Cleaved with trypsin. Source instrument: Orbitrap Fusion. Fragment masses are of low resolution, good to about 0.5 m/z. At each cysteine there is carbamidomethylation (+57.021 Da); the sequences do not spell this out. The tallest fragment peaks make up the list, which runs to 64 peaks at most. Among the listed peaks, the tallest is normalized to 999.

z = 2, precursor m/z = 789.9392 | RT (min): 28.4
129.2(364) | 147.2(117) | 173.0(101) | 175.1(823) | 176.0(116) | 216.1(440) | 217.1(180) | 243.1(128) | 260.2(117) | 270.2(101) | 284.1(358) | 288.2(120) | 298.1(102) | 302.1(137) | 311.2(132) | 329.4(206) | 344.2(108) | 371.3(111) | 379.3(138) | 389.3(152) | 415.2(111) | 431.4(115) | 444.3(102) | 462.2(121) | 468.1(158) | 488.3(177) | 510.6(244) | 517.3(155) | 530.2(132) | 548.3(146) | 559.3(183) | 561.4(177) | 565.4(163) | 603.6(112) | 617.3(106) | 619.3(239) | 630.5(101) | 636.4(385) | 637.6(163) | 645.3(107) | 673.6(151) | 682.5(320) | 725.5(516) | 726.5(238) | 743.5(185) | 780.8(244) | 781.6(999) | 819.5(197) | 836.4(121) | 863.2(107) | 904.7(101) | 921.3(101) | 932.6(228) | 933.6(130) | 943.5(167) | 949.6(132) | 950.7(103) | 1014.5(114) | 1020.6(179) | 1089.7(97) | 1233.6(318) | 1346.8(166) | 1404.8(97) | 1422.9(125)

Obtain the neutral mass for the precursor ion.
1577.864 Da, i.e. (m/z − 1.00728) × 2.

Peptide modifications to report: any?
No modifications to list.

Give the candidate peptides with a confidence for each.
- SKLTEALAEAPHRR (0.99)

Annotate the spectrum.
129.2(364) [unknown] | 147.2(117) [unknown] | 173.0(101) [unknown] | 175.1(823) [y1] | 176.0(116) [unknown] | 216.1(440) [b2] | 217.1(180) [unknown] | 243.1(128) [unknown] | 260.2(117) [unknown] | 270.2(101) [unknown] | 284.1(358) [unknown] | 288.2(120) [unknown] | 298.1(102) [unknown] | 302.1(137) [unknown] | 311.2(132) [b3-18] | 329.4(206) [unknown] | 344.2(108) [unknown] | 371.3(111) [unknown] | 379.3(138) [unknown] | 389.3(152) [unknown] | 415.2(111) [unknown] | 431.4(115) [unknown] | 444.3(102) [unknown] | 462.2(121) [unknown] | 468.1(158) [unknown] | 488.3(177) [unknown] | 510.6(244) [unknown] | 517.3(155) [unknown] | 530.2(132) [unknown] | 548.3(146) [y4-17] | 559.3(183) [b5] | 561.4(177) [unknown] | 565.4(163) [y4] | 603.6(112) [unknown] | 617.3(106) [unknown] | 619.3(239) [unknown] | 630.5(101) [b6] | 636.4(385) [y5] | 637.6(163) [unknown] | 645.3(107) [unknown] | 673.6(151) [unknown] | 682.5(320) [y12(2+)] | 725.5(516) [b7-18] | 726.5(238) [unknown] | 743.5(185) [b7] | 780.8(244) [unknown] | 781.6(999) [unknown] | 819.5(197) [unknown] | 836.4(121) [y7] | 863.2(107) [unknown] | 904.7(101) [unknown] | 921.3(101) [unknown] | 932.6(228) [unknown] | 933.6(130) [unknown] | 943.5(167) [b9] | 949.6(132) [y8] | 950.7(103) [unknown] | 1014.5(114) [b10] | 1020.6(179) [y9] | 1089.7(97) [unknown] | 1233.6(318) [y11-17] | 1346.8(166) [unknown] | 1404.8(97) [b13] | 1422.9(125) [unknown]

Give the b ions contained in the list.
b2, b5, b6, b7, b9, b10 and b13.